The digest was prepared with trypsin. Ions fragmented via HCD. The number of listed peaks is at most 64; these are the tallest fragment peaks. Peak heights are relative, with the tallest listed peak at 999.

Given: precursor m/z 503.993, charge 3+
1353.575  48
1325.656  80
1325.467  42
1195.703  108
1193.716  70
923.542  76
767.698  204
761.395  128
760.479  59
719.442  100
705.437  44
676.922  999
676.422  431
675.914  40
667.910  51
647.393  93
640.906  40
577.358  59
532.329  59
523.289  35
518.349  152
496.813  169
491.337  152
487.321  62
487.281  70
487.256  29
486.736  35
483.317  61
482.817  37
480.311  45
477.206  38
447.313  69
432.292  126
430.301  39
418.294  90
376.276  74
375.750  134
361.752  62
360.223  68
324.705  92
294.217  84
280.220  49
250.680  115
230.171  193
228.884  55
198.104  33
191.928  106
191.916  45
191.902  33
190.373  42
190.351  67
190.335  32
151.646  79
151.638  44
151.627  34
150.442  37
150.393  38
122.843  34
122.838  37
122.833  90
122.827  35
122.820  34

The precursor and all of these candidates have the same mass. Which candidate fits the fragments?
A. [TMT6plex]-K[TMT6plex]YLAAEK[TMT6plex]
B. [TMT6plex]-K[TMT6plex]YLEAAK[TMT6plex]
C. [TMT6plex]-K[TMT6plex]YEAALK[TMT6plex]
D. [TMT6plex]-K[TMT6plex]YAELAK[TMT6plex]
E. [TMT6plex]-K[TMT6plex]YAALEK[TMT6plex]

[TMT6plex]-K[TMT6plex]YLEAAK[TMT6plex] (B). Matched ions (b and y): 7 for A, 11 for B, 5 for C, 7 for D and 5 for E.

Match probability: 0.99
Assignments: whole tag = 230.171 | b4^2 = 496.813 | y3 = 518.349 | b2^2 = 375.750 | b3^2 = 432.292 | y4 = 647.393 | b1^2 = 294.217 | y6 = 923.542 | y1 = 376.276 | y2 = 447.313 | b5^2 = 532.329 | y5 = 760.479